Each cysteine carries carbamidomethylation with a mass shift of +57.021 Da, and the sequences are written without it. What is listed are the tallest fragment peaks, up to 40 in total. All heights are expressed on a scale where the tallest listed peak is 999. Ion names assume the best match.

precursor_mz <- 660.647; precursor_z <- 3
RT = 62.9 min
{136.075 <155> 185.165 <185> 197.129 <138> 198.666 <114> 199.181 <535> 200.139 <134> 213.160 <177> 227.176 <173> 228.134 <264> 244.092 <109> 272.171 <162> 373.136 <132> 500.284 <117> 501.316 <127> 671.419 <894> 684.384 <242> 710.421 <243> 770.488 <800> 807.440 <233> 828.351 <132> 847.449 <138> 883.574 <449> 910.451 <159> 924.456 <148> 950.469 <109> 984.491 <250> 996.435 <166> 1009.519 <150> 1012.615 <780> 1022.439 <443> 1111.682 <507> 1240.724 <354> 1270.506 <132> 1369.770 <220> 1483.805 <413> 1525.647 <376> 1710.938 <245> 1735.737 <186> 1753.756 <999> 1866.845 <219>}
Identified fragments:
272.171  y2
500.284  y4
710.421  y6
984.491  y8
1525.647  y13
1753.756  y15
1866.845  y16
227.176  b2
996.435  b9
1270.506  b11
807.440  y7-NH3
1735.737  y15-H2O
199.181  a2
Suggested sequence: LIVESGLMDCNPIEVPR + a calcium ion in place of two protons (+37.947 Da) (site open), 40%
Neutral mass: 1978.919 Da

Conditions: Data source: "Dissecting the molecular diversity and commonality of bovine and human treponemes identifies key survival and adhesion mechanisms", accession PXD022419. Protein digestion was performed with trypsin. Acquisition instrument: Q Exactive.